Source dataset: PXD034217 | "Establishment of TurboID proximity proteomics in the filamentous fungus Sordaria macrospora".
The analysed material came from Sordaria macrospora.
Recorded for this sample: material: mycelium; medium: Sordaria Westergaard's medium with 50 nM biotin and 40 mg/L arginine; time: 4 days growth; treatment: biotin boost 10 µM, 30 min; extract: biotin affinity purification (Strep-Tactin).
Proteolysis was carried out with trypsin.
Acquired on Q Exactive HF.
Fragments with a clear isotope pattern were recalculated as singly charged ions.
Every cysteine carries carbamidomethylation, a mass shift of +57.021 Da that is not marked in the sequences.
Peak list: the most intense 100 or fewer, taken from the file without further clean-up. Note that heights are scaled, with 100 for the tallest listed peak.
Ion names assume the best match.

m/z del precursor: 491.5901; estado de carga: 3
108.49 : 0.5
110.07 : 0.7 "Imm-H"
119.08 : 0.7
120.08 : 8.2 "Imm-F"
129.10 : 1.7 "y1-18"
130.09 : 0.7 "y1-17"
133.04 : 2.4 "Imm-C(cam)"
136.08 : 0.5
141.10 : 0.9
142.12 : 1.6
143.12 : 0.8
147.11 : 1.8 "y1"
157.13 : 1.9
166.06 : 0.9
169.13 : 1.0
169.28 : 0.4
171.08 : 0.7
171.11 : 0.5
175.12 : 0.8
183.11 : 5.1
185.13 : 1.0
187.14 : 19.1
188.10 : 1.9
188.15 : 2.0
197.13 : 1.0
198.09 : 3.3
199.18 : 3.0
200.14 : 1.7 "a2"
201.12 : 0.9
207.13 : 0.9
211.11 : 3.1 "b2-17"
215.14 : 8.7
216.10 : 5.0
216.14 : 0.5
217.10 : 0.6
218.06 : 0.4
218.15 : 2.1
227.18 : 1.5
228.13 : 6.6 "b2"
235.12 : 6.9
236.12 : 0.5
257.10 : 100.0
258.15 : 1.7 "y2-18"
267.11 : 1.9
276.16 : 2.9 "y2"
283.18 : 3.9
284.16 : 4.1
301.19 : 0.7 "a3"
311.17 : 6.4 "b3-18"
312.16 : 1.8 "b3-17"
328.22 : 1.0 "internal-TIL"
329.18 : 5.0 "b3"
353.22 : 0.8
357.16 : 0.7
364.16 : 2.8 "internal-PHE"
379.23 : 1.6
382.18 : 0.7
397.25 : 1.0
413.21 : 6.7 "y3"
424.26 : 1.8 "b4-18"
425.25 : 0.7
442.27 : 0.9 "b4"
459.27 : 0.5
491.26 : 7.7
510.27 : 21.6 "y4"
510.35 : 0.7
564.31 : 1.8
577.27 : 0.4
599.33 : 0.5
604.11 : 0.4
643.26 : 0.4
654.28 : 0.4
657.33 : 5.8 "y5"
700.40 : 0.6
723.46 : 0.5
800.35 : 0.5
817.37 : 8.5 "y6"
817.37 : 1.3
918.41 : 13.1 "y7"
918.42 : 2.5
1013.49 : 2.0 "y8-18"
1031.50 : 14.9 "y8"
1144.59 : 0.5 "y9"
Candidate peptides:
* INTILTCFPHEK	very high
PTMs: only the fixed ones
Formula: C66H105N17O19S
Theoretical neutral mass: 1471.7493 Da
Error: -0.6 ppm
Matched intensity: 37%
Backbone bonds with an ion: 10 of 11
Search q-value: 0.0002
Protein: Methyltransferase domain-containing protein (SMACR_09004, A0A8S8ZZT5)
Organism: Sordaria macrospora
Measured neutral mass: 1471.748 Da
Order not shown by the fragments: I1-N2